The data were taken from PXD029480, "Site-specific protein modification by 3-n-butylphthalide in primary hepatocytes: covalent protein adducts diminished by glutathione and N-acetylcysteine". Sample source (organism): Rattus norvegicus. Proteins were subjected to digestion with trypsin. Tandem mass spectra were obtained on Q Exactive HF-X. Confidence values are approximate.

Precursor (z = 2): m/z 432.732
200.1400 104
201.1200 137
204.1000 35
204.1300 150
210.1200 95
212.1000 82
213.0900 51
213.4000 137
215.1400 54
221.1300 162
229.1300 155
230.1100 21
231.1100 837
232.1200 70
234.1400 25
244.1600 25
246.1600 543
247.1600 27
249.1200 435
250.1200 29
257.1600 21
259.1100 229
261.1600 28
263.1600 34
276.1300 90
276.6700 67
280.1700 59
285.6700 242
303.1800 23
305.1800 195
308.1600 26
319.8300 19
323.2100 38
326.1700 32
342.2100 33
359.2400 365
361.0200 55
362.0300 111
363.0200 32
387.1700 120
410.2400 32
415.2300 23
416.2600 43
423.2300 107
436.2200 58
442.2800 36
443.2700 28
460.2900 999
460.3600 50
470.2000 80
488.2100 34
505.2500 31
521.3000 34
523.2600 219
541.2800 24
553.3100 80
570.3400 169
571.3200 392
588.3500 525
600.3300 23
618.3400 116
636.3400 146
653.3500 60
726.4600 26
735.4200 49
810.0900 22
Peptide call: EFQTIAR [confident, 99%]
Calculated monoisotopic mass: 863.4501 Da | Intensity explained: 46% | Backbone bonds with an ion: 5 of 6 | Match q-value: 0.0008 | Protein's organism: Rattus norvegicus | Residues whose order the peaks leave open: A6-R7
Ion assignments:
- int. TI, 215.14
- y2-17, 229.13
- y2, 246.16
- b2-18, 259.11
- y5-18(2+), 285.67
- y3, 359.24
- b3-18, 387.17
- y4-18, 442.28
- y4, 460.29
- y5-18, 570.34
- y5-17, 571.32
- y5, 588.35
- y6, 735.42